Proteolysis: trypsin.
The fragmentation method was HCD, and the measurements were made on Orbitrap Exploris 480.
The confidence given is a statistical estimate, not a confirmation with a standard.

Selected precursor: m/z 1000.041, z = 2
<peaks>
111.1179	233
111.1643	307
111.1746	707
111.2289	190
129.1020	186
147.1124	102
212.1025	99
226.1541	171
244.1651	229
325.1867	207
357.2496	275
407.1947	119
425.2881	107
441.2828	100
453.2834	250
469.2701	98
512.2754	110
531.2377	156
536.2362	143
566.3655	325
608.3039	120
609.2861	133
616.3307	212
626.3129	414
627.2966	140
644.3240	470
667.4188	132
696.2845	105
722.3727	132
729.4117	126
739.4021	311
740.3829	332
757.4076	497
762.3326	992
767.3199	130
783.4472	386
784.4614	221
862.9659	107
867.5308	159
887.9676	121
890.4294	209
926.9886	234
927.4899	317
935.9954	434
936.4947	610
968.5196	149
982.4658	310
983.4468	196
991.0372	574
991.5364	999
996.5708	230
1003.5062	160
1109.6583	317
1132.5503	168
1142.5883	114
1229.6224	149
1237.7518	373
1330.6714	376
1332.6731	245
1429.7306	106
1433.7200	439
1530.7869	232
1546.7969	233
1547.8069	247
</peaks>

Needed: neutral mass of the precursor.
First m/z − 1.00728, then × 2: 1998.067 Da.

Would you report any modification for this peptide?
No, none to report.

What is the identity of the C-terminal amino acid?
Lysine (K).

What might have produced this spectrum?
{"KPNIITSLELKPEEMEK": "firm"}

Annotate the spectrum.
y1-H2O = 129.1020, y1 = 147.1124, int(PN) = 212.1025, b2 = 226.1541, int(PNI) = 325.1867, y3 = 407.1947, a4 = 425.2881, b4 = 453.2834, y4 = 536.2362, b5 = 566.3655, b6 = 667.4188, y6 = 762.3326, b8 = 867.5308, y7 = 890.4294, b16++ = 926.9886, y16-NH3++ = 927.4899, y16++ = 935.9954, y16++ M+1 = 936.4947, parent-H2O++ = 991.0372, parent-NH3++ = 991.5364, b9 = 996.5708, y8 = 1003.5062, b10 = 1109.6583, y9 = 1132.5503, b11 = 1237.7518, y11 = 1332.6731, y12 = 1433.7200, y13 = 1546.7969, y13 M+1 = 1547.8069

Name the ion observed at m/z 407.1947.
Peak m/z 407.1947 -> y3: the last 3 residues (MEK), charge 1+.

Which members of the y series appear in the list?
y1, y3, y4, y6, y7, y8, y9, y11, y12, y13 and y16.